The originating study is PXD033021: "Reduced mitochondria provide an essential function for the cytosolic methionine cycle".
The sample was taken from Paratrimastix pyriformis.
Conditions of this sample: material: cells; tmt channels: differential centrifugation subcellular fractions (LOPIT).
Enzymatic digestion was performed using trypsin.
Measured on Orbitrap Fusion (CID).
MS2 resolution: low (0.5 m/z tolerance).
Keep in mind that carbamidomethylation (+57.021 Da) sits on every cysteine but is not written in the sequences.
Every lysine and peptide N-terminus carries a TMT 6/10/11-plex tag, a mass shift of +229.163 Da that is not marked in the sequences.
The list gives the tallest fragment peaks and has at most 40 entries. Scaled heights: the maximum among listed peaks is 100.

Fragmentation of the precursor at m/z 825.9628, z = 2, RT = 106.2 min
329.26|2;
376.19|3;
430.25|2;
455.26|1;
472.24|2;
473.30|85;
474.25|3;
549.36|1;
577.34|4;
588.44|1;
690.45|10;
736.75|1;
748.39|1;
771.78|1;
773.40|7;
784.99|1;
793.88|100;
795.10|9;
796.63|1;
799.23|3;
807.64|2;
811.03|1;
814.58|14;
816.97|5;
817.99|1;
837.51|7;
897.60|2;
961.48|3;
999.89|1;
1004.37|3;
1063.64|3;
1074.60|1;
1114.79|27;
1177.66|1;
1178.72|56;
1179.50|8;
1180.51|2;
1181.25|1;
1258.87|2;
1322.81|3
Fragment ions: 376.19 y1+ | 473.30 y2+ | 814.58 y5+ | 961.48 y6+ | 1322.81 y9+ | 329.26 b1+ | 430.25 b2+ | 577.34 b3+ | 690.45 b4+ | 837.51 b5+ | 1063.64 b7+ | 1178.72 b8+ | 549.36 a3+ | 816.97 precursor-H2O++ | 474.25 y2+ M+1
Peptide call: VTFLM(+15.99)PEDPK
Confidence in the match: 99%
PTMs: oxidation on M5
Explained intensity: 52%
Cleavages seen: 8 of 9
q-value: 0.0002
Source protein: threonine--tRNA ligase (PAPYR_30, A0ABQ8UUP6)
Position in protein: 64-73
Taxon: Paratrimastix pyriformis
Measured neutral mass: 1649.911 Da
Order not shown by the fragments: P6-E7